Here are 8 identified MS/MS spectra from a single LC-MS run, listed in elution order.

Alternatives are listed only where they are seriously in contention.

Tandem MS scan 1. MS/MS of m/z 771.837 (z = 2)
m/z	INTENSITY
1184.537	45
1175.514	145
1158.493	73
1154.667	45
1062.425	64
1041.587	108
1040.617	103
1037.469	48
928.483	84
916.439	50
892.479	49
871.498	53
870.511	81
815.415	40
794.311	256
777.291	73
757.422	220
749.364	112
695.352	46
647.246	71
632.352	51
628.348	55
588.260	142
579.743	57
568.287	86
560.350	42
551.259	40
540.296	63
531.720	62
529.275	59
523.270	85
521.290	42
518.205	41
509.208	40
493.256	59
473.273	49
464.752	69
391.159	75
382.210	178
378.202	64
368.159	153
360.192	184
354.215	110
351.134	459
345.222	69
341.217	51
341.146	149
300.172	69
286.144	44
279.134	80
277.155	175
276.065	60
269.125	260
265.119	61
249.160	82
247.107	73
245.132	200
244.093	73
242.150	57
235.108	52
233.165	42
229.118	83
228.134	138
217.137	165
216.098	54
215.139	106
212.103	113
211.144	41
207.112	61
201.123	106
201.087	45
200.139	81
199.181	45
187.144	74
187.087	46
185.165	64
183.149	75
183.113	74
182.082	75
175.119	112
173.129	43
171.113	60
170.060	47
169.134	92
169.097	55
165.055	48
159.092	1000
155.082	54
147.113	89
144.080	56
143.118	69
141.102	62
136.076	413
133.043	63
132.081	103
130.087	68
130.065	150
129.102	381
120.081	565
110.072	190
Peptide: C[+57.0215]DKNEFPGNLWY (0.99)
Identified fragments:
  159.092 immonium W
  120.081 immonium F
  136.076 immonium Y
  269.125 int PGN
  794.311 b6
  382.210 int PGNL
  368.159 y2
  1175.514 b10
  588.260 b10^2+
  749.364 y6
  568.287 int PGNLW
  391.159 int NEF
  182.082 y1
  1158.493 b10-NH3
  777.291 b6-NH3
  647.246 b5
  1062.425 b9
  133.043 a1
  531.720 b9^2+
  276.065 b2
  579.743 b10-NH3^2+
  518.205 b4

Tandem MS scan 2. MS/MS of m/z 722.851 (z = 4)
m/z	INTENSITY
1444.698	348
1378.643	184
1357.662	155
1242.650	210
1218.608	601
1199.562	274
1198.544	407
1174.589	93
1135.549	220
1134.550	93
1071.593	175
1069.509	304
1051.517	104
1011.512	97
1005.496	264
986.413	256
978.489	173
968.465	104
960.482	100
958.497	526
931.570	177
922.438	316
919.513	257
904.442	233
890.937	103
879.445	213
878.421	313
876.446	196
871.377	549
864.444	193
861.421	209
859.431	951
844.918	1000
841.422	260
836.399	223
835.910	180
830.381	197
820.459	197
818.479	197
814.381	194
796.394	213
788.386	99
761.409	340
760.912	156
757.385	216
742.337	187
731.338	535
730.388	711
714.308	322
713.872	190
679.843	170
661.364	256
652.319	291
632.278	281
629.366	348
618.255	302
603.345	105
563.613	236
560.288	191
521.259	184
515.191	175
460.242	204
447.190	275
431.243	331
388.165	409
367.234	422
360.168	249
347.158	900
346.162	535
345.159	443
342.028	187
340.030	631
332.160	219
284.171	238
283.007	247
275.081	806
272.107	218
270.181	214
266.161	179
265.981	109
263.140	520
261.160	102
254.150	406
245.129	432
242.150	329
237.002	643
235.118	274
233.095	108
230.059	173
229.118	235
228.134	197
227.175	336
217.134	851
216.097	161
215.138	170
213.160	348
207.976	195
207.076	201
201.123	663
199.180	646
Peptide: LVDPHVTC[+57.0215]FEPFSN[+0.9840]GNLVEGLEFHK picked at isotope +2 (0.85)
Identified fragments:
  844.918 y15^2+
  859.431 y7
  730.388 y6
  958.497 y8
  1198.544 b10
  213.160 b2
  1444.698 y13
  431.243 y3
  922.438 b8
  1069.509 b9
  618.255 int PFSN[+0.9840]GN
  447.190 int PFSN[+0.9840]
  841.422 y7-H2O
  661.364 b6
  284.171 y2
  563.613 y15^3+
  904.442 b8-H2O
  836.399 y15-NH3^2+
  332.160 int PFS
  796.394 y14^2+
  1242.650 y11
  560.288 y4
  742.337 int PHVTC[+57.0215]F
  1378.643 y24-NH3^2+
  835.910 y15-H2O^2+
  266.161 y2-H2O
  1071.593 y9
  1357.662 y12
  1051.517 b9-H2O

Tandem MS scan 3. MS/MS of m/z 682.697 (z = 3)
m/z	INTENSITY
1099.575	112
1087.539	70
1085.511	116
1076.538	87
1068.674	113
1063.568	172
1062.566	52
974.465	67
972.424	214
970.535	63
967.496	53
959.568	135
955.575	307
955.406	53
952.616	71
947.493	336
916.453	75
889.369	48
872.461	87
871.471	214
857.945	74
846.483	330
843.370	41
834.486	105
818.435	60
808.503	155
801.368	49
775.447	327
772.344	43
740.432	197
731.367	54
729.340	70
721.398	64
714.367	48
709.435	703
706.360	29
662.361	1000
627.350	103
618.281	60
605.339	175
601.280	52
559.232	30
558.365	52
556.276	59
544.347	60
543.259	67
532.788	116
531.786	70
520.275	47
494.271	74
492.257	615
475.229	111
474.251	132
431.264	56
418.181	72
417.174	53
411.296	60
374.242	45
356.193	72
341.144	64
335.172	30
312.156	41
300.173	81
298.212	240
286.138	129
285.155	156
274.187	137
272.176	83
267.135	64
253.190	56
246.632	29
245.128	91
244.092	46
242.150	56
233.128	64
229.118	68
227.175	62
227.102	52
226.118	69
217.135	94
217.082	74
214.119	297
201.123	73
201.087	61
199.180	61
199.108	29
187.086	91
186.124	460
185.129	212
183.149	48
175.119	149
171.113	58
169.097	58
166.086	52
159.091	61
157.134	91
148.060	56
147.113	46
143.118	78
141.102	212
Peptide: NVAAEATDAEIIALGIPYGR picked at isotope +2 (0.99)
Identified fragments:
  662.361 y6
  492.257 y4
  186.124 a2
  846.483 y8
  775.447 y7
  214.119 b2
  298.212 int IIA
  972.424 b10
  605.339 y5
  285.155 b3
  175.119 y1
  959.568 y9
  1085.511 b11
  475.229 y4-NH3
  356.193 b4
  411.296 int IIAL
  556.276 b6
  242.150 int VAA
  955.406 b10-NH3
  772.344 b8
  246.632 y4^2+

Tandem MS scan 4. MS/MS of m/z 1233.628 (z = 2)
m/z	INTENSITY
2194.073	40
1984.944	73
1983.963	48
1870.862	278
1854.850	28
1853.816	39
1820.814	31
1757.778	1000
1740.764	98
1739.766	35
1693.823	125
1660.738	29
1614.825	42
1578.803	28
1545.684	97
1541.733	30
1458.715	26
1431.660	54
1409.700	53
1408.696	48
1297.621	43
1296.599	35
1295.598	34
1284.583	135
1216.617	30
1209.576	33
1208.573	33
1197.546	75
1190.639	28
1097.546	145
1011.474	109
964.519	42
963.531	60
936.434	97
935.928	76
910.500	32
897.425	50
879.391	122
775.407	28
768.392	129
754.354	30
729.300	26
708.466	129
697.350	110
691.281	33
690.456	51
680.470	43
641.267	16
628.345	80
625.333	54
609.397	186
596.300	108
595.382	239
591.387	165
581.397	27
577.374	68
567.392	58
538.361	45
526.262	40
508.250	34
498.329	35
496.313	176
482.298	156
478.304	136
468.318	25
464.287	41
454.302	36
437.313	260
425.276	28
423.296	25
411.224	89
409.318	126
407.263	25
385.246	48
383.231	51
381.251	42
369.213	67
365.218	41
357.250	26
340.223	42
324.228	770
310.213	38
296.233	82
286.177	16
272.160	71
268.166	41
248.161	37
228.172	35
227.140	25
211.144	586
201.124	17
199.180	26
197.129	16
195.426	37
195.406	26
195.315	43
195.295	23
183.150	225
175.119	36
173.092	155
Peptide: TAVPLILPDNFSWNEATGQYTK picked at isotope +1 (0.99)
Identified fragments:
  1757.778 y15
  324.228 int PLI
  211.144 int PL
  1870.862 y16
  437.313 int PLIL
  595.382 b6
  183.150 int PL-CO
  482.298 b5
  173.092 b2
  1097.546 y19^2+
  1284.583 y11
  708.466 b7
  768.392 y7
  879.391 y15^2+
  697.350 y6
  1011.474 y9
  596.300 y5
  1740.764 y15-NH3
  936.434 y16^2+ M+1
  1545.684 y13
  411.224 y3
  935.928 y16^2+
  1197.546 y10
  272.160 b3
  577.374 b6-H2O
  369.213 b4
  1431.660 y12
  690.456 b7-H2O
  897.425 y8
  1983.963 y17
  680.470 a7
  381.251 int AVPL
  464.287 b5-H2O
  268.166 int AVP
  2194.073 y19
  1853.816 y16-NH3
  310.213 int VPL
  248.161 y2
  454.302 a5
  1739.766 y15-H2O
  1660.738 y14
  423.296 int VPLI
  197.129 int VP

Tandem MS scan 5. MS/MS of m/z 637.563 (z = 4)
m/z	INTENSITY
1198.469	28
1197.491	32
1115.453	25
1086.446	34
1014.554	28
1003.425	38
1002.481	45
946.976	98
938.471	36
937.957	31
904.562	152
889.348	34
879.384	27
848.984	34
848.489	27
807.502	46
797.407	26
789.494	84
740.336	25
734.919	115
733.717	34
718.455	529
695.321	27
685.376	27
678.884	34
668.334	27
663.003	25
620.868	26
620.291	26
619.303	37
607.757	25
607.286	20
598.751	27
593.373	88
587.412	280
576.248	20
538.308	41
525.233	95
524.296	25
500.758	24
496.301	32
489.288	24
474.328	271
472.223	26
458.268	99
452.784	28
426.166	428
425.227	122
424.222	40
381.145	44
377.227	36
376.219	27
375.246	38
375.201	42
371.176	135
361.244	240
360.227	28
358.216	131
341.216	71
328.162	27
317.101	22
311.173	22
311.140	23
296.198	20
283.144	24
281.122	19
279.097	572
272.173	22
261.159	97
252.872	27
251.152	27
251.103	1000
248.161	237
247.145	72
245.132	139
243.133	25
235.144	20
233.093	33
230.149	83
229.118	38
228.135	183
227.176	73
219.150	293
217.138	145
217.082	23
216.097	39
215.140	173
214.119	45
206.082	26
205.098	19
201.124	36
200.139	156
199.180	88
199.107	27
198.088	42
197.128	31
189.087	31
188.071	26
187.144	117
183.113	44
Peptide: DYFVQSTDYGHDLNTAMILLTK picked at isotope +2 (0.99)
Identified fragments:
  251.103 a2
  279.097 b2
  718.455 y6
  426.166 b3
  219.150 int FV-CO
  587.412 y5
  474.328 y4
  361.244 y3
  248.161 y2
  228.135 int VQ
  215.140 int LT
  200.139 int VQ-CO
  217.138 int MI-CO
  245.132 int MI
  358.216 int MIL
  187.144 int LT-CO
  946.976 y17^2+
  525.233 b4
  199.180 int IL-CO
  789.494 y7
  230.149 y2-H2O
  227.176 int IL
  247.145 int FV
  1002.481 y18-NH3^2+
  375.201 int FVQ
  198.088 int QS-H2O
  216.097 int QS
  229.118 int DL
  938.471 y17-NH3^2+
  201.124 int DL-CO
  937.957 y17-H2O^2+
  189.087 int ST
  197.128 int LT-H2O
  685.376 y12^2+
  283.144 int YF-CO
  311.140 int YF
  217.082 int TD

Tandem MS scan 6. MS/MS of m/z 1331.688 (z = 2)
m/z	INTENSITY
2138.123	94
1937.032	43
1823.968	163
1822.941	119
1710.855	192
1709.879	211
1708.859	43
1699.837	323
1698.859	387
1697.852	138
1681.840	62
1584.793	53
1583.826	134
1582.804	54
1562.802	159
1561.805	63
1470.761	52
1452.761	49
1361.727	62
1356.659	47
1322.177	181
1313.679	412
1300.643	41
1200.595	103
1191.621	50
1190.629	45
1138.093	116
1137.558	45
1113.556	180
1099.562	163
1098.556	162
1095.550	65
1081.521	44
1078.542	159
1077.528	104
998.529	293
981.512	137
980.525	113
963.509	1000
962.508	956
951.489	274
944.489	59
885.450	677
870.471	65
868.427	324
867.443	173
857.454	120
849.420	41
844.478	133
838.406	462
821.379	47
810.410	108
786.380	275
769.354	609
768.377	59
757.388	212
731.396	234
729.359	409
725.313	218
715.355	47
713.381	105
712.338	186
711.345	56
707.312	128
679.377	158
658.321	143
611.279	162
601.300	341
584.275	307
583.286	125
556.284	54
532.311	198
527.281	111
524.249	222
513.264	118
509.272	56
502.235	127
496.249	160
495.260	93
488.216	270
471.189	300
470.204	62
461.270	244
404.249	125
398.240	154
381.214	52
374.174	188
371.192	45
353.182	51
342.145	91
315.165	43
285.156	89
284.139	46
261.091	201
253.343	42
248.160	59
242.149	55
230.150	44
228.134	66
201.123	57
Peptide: DISAHSNIIFSNGLLDPWFAGGVTK picked at isotope +3 (0.99)
Identified fragments:
  963.509 y9 M+1
  962.508 y9
  838.406 b8
  1698.859 b16 M+1
  951.489 b9
  461.270 y5
  524.249 b5
  725.313 b7
  532.311 y6
  1099.562 b10 M+1
  611.279 b6
  1098.556 b10
  496.249 a5
  1562.802 y15 M+1
  679.377 y7
  398.240 int NGLL
  1697.852 b16
  707.312 b7-H2O
  404.249 y4
  583.286 a6
  810.410 a8
  1077.528 y10
  285.156 int NGL
  1561.805 y15
  944.489 y9-H2O
  248.160 y2
  201.123 a2
  1582.804 b15
  821.379 b8-NH3
  1356.659 b13
  1190.629 y11
  230.150 y2-H2O
  1081.521 b10-NH3
  315.165 int SNI
  1708.859 y16
  849.420 b16^2+

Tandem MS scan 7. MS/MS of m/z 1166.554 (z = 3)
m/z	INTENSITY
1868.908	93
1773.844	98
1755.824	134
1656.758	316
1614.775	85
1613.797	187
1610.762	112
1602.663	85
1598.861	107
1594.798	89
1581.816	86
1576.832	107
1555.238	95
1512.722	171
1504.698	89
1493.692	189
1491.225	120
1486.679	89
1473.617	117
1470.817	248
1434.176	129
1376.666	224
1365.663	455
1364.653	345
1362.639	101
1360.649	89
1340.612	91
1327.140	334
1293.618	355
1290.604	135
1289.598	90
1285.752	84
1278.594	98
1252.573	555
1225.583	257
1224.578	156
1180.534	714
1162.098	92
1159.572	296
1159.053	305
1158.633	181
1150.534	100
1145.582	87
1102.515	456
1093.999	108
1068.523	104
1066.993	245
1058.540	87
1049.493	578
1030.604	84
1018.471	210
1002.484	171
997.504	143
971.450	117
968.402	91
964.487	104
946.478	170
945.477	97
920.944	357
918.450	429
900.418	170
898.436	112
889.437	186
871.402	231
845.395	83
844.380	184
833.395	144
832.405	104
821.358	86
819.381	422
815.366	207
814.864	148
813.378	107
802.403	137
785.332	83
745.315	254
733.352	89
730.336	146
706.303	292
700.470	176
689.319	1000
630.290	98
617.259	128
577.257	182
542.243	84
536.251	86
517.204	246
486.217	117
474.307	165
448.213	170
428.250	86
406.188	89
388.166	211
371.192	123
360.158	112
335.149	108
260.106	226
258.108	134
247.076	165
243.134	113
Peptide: C[+57.0215]VQELDVPHFHHELVYEAIMMVLEEGSER picked at isotope +1 (0.99)
Identified fragments:
  1180.534 y10
  1049.493 y9
  1102.515 b18^2+
  1365.663 y12 M+1
  918.450 y8
  819.381 y7
  920.944 b15^2+
  1293.618 y11
  1364.653 y12
  1327.140 y22^2+
  1656.758 y14
  1159.053 b19^2+
  706.303 y6
  745.315 b6
  517.204 b4
  1066.993 b17^2+
  871.402 b14^2+
  260.106 b2
  1376.666 y23^2+
  388.166 b3
  815.366 b13^2+ M+1
  1493.692 y13
  844.380 b7
  577.257 y5
  1002.484 b16^2+
  448.213 y4
  1224.578 b20^2+
  814.864 b13^2+
  258.108 int QE
  1755.824 y15
  1434.176 y24^2+
  371.192 int QEL
  486.217 int QELD
  243.134 int EL
  1610.762 y27-NH3^2+
  1093.999 b18-NH3^2+
  1362.639 b11
  1150.534 b19-NH3^2+
  1278.594 y21^2+
  630.290 b5
  1555.238 y26^2+
  1868.908 y16

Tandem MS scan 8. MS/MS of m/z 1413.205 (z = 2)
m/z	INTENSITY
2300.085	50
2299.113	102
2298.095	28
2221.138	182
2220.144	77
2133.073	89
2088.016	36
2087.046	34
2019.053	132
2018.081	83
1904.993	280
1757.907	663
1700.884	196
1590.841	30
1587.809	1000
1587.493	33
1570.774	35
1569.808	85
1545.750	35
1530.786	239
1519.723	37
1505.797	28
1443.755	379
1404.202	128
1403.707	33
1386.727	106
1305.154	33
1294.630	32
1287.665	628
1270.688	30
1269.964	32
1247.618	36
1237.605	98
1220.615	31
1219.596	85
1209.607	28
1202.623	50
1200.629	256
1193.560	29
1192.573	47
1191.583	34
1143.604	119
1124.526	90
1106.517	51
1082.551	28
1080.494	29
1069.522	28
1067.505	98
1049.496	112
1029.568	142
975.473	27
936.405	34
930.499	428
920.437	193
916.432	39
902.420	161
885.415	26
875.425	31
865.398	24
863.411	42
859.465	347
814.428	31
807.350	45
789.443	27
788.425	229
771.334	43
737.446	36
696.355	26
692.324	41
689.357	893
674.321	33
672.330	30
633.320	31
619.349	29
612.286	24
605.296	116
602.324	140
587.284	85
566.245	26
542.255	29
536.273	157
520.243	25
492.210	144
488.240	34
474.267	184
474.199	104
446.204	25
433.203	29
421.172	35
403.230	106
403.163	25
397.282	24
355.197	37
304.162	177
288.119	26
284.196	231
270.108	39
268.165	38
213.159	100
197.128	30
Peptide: GFDTALSDLFGLGSGVSGNVAAVSQAVER picked at isotope +1 (0.99)
Identified fragments:
  1587.809 y17
  689.357 y6
  1757.907 y19
  1287.665 y13
  930.499 y9
  1443.755 y15
  859.465 y8
  1904.993 y20
  1200.629 y12
  1530.786 y16
  788.425 y7
  1700.884 y18
  920.437 b9
  474.267 y4
  2221.138 y23 M+1
  304.162 y2
  902.420 b9-H2O
  492.210 b5
  1029.568 y10
  602.324 y5
  1404.202 parent-NH3^2+
  1143.604 y11
  605.296 b6
  1049.496 b10-H2O
  403.230 y3
  1386.727 y14
  474.199 b5-H2O
  1067.505 b10
  1237.605 b12
  1124.526 b11
  2133.073 y22
  587.284 b6-H2O
  1219.596 b12-H2O
  1569.808 y17-H2O
  2018.081 y21
  2220.144 y23
  1106.517 b11-H2O
  1202.623 y25^2+
  807.350 b8
  692.324 b7
  270.108 int DTA-H2O
  1570.774 y17-NH3
  421.172 b4
  1403.707 parent-H2O^2+
  674.321 b7-H2O
  1294.630 b13
  672.330 y6-NH3
  1209.607 a12
  288.119 int DTA
  403.163 b4-H2O

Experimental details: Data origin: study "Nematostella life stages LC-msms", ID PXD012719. The material is from Nematostella vectensis. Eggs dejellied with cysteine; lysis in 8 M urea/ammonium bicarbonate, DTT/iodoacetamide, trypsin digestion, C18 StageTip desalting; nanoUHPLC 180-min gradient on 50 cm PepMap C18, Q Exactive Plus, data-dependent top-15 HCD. The peptides come from proteins digested with trypsin. Fragmentation mode: HCD.